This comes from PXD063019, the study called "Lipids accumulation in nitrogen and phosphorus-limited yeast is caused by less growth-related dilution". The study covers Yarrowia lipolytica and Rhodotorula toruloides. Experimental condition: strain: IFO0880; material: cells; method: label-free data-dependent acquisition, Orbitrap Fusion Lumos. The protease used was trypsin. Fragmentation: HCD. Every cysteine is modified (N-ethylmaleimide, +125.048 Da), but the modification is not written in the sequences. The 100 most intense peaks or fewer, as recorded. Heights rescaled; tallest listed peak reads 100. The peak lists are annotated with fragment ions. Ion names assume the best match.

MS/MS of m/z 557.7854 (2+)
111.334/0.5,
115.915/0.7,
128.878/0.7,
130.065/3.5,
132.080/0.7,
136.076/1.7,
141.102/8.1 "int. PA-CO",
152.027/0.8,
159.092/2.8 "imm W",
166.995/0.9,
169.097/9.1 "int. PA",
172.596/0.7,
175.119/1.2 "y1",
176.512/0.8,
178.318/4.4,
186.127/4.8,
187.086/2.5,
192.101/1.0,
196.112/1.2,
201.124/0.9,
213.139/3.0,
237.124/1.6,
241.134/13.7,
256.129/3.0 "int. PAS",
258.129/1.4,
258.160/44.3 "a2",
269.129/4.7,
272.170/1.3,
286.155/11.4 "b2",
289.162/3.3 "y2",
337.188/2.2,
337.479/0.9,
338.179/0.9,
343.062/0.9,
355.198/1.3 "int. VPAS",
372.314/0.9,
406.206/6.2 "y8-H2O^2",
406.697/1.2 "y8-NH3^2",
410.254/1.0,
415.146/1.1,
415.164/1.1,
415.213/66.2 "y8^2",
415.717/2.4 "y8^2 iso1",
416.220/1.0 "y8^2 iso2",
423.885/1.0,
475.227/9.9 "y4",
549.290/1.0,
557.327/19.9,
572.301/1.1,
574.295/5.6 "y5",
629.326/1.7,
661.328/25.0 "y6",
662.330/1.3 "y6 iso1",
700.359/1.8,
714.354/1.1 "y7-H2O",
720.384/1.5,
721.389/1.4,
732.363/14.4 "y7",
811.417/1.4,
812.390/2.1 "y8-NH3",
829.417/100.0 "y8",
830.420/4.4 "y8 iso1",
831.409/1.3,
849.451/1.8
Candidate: WVPASVGENR (prob. 99%)
Mods: none; Molecular formula: C49H75N15O15; Intensity explained: 77%; Stretches of unproven order: W1-V2, G7-E8
Looks chimeric with: AVLMAGPPSSGK/2 at m/z 557.80, with y6 572.301, y7 629.326, y8 700.359, y9 831.409